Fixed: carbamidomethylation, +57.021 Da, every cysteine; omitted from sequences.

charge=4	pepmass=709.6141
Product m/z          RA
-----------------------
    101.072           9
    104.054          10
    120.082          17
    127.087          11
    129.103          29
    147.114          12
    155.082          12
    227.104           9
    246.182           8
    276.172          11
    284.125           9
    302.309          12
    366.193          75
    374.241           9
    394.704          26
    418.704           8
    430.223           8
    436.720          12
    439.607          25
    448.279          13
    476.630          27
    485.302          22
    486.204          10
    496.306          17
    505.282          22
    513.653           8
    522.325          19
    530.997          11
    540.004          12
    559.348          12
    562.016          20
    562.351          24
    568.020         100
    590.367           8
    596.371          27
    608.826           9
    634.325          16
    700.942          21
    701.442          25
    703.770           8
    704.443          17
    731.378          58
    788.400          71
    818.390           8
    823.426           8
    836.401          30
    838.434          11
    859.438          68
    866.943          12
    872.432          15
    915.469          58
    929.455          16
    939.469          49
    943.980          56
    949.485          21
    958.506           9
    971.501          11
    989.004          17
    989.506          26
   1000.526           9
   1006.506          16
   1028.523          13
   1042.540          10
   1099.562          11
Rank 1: FKQMTEALGPSTIRDMAVAGPEMQVK (confidence 99%)
Mods: none; Molecular formula: C122H203N33O38S3; Error: +5.1 ppm; Share of listed intensity explained: 62%; Bonds covered: 16 of 25; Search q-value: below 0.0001; Protein match: Major vault protein (MVP, Q3SYU9); Protein positions: 795-820; Organism: Bos taurus
Annotation:
mz,ion
101.072,imm(Q)
104.054,imm(M)
120.082,imm(F)
127.087,internal-GP-CO
129.103,y1-H2O+
147.114,y1+
155.082,internal-GP
227.104,internal-PE
246.182,y2+
276.172,b2+
284.125,internal-GPE
366.193,y6++
374.241,y3+
394.704,y7++
418.704,b7++
430.223,y8++
486.204,internal-PEMQ
505.282,y4+
634.325,y5+
731.378,y6+
788.400,y7+
818.390,b7-H2O+
823.426,y15++
836.401,b7+
838.434,b15++
859.438,y8+
866.943,y16++
915.469,y17++
939.469,b17++
943.980,y18++
949.485,b8+
958.506,y9+
989.004,b18++
989.506,b18++ iso1
1000.526,y19++
1006.506,b9+

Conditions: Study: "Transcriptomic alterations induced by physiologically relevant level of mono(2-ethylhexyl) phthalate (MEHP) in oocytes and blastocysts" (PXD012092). Species of origin: Bos taurus. The study tests whether a physiologically relevant residual level of MEHP (20 nM) during in vitro maturation of bovine oocytes alters the oocytes and the blastocysts derived from them. The oocytes were matured with or without MEHP for 22 h, and a feasibility proteomic comparison was made on pools of 200 mature oocytes per group (control and MEHP). Experimental condition: material: in vitro matured oocytes (pool of 200). The digestion used trypsin. Instrument = Q Exactive.